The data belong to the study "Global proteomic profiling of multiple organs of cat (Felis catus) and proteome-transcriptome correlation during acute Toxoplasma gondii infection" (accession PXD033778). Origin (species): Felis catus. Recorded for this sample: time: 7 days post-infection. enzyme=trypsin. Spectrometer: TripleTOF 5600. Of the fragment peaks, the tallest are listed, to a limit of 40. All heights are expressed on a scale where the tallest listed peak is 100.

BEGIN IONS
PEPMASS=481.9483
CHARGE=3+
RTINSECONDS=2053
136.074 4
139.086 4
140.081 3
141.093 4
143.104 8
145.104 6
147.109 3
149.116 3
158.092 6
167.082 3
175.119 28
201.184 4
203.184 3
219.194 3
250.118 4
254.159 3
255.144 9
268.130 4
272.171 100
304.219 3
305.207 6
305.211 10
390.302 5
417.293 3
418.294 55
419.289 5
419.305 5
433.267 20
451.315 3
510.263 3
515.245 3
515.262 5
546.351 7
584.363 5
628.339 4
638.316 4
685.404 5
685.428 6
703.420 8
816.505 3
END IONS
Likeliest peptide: [+304.2054]-QLFLQTYAR
Confidence: 0.75
Other candidates: [+304.2054]-LPSTLLGADPR 0.15
Different peptides fit this precursor.
Observed mass: 1442.823 Da
Identified fragments (best match):
- y1, 175.119
- y4, 510.263
- y5, 638.316
- b1, 433.267
- b2, 546.351
- y1-NH3, 158.092
- immonium Y, 136.074
- cleaved tag, 305.211